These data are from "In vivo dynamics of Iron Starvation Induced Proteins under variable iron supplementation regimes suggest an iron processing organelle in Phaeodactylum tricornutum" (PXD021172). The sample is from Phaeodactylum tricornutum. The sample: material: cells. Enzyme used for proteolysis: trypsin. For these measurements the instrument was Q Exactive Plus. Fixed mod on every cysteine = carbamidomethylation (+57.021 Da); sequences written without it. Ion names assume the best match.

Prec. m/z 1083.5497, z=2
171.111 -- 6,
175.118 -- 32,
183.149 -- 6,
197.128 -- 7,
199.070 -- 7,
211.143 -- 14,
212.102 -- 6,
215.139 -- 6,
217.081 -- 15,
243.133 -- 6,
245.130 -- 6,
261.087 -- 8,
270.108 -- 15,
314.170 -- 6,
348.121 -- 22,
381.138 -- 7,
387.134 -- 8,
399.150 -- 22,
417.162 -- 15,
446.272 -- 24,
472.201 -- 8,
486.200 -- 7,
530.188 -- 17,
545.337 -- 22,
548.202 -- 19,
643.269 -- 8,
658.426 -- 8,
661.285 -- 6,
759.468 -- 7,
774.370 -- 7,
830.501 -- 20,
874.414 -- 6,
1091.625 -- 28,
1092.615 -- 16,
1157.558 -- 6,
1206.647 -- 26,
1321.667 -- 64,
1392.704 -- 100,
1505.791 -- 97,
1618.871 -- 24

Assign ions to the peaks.
171.111 [internal AV], 175.118 [y1], 197.128 [internal TI-H2O], 215.139 [internal TI], 348.121 [internal AEM[Oxidation]], 530.188 [b5-H2O], 545.337 [y5], 548.202 [b5], 643.269 [b6-H2O], 658.426 [y6], 661.285 [b6], 759.468 [y7], 774.370 [b7], 830.501 [y8], 1091.625 [y10], 1206.647 [y11], 1321.667 [y12], 1392.704 [y13], 1505.791 [y14], 1618.871 [y15]

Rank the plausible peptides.
EAAEM[Oxidation]ILADDNFATIISAVR
P(correct): 0.90

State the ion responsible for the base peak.
The peak at m/z 1392.704 is assigned to y13, which represents the last 13 residues (ADDNFATIISAVR), charge 1+.

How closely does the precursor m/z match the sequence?
The mass error is +8.0 ppm, as the calculated m/z is 1083.5410.